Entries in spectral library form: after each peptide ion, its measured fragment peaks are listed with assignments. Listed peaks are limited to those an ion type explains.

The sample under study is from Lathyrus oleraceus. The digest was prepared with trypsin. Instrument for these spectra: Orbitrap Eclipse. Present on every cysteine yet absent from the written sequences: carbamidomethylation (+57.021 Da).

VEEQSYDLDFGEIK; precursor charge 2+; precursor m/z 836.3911
120.080 15 Imm-F
129.102 23 y1-H2O
130.085 13 y1-NH3
136.075 35 Imm-Y
147.112 19 y1
201.123 66 a2
229.118 61 b2
260.197 21 y2
358.161 16 b3
446.261 27 y4
593.330 47 y5
648.811 12 y11-H2O 2+
708.354 36 y6
821.441 42 y7
936.468 72 y8
1099.533 60 y9
1186.567 100 y10
1297.599 20 y11-NH3
1314.633 15 y11
1443.675 18 y12
Est. probability: 99%